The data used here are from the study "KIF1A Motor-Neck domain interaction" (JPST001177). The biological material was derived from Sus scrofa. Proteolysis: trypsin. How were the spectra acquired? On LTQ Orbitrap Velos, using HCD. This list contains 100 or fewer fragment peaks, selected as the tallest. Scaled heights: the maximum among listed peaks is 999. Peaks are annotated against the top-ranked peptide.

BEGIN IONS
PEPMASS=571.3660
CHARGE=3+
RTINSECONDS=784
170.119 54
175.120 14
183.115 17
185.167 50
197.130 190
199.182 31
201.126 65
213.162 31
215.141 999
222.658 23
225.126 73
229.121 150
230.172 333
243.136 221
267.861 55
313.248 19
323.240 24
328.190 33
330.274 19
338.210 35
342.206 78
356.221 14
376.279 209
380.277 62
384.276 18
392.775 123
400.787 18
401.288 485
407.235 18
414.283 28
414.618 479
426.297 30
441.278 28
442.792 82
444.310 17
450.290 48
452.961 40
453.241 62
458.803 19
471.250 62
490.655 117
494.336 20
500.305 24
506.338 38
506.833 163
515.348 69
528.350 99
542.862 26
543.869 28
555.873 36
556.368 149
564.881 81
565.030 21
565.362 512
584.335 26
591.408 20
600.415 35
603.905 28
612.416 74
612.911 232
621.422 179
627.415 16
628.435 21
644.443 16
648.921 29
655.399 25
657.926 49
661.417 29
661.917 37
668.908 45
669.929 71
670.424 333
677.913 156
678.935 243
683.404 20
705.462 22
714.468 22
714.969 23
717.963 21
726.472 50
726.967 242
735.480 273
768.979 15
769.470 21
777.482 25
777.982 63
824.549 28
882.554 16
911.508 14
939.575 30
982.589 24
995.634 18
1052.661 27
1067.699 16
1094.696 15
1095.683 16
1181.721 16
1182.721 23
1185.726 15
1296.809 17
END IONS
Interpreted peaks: 376.28 [y1 +K(tmt)]; 323.24 [y3(2+) +IR]; 401.29 [y4(2+) +R]; 458.80 [y5(2+) +D]; 515.35 [y6(2+) +L]; 564.88 [y7(2+) +V]; 621.42 [y8(2+) +L]; 678.94 [y9(2+) +D]; 452.96 [y9(3+)]; 735.48 [y10(2+) +I]; 490.66 [y10(3+)]; 528.35 [y11(3+) +I]; 243.14 [b2 +EI]; 356.22 [b3 +I]; 471.25 [b4 +D]; 584.34 [b5 +L]; 683.40 [b6 +V]; 668.91 [b11(2+)]; 628.44 [y3-NH3]; 392.78 [y4-NH3(2+)]; 450.29 [y5-NH3(2+)]; 506.34 [y6-H2O(2+)]; 506.83 [y6-NH3(2+)]; 555.87 [y7-H2O(2+)]; 556.37 [y7-NH3(2+)]; 612.42 [y8-H2O(2+)]; 612.91 [y8-NH3(2+)]; 669.93 [y9-H2O(2+)]; 670.42 [y9-NH3(2+)]; 726.47 [y10-H2O(2+)]; 726.97 [y10-NH3(2+)]; 225.13 [b2-H2O]; 338.21 [b3-H2O]; 453.24 [b4-H2O]; 215.14 [a2]; 565.36 [parent-H2O(3+)]; 185.17 [LV-CO internal]; 201.13 [ID-CO internal]; 213.16 [LV internal]; 229.12 [ID internal]; 328.19 [DLV internal]; 342.21 [IID internal]; 426.30 [RIR internal]; 441.28 [IDLV internal]; 230.17 [cleaved tag]
Possible peptides:
1. EIIDLVLDRIRK(tmt) | 50%
2. ELIDLVLDRIRK(tmt) | 50%